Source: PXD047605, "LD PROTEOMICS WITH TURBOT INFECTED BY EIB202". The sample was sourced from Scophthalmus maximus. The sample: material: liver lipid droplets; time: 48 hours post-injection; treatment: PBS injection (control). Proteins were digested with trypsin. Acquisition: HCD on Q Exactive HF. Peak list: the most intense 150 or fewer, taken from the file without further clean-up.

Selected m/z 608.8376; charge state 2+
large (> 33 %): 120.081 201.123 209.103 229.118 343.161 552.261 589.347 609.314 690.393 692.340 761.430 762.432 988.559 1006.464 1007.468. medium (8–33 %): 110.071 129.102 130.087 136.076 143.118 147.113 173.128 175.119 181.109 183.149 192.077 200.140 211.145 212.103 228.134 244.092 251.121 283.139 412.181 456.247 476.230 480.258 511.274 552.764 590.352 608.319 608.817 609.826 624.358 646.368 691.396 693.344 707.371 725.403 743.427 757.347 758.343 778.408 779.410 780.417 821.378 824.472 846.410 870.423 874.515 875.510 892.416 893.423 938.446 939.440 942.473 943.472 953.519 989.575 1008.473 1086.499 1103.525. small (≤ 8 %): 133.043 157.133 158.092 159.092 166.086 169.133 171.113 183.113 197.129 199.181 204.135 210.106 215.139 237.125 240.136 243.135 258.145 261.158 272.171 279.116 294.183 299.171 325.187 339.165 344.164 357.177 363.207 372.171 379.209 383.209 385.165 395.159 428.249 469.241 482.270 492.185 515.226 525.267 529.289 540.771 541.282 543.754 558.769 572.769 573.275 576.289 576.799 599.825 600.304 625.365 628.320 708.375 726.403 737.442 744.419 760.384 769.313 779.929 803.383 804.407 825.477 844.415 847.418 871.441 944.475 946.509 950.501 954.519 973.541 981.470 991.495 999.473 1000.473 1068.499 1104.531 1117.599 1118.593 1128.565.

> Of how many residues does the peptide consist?
Residue count: 11.

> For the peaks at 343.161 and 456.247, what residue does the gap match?
The distance between the peaks is 113.086, which fits the residue mass of leucine or isoleucine (L/I), 113.084.

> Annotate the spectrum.
120.081 Imm-F, 158.092 y1-NH3, 175.119 y1, 201.123 a2, 229.118 b2, 299.171 int(NLA), 339.165 int(ENL-H2O), 343.161 b3, 344.164 b3 13C, 357.177 int(ENL), 379.209 y3, 428.249 a4, 456.247 b4, 589.347 y5, 590.352 y5 13C, 690.393 y6, 691.396 y6 13C, 707.371 b7-H2O, 708.375 b7-H2O 13C, 743.427 y7-H2O, 761.430 y7, 762.432 y7 13C, 874.515 y8, 875.510 y8 13C, 988.559 y9, 1117.599 y10, 1118.593 y10 13C

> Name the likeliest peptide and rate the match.
VENLATPIFGR [0.99]
Probable second peptide in the scan: LPNAEPDWFK, 2+, precursor 608.80. Ions: 147.113 y1, 211.145 b2, 294.183 y2, 325.187 b3, 480.258 y3, 525.267 b5, 692.340 y5, 821.378 y6, 892.416 y7, 1006.464 y8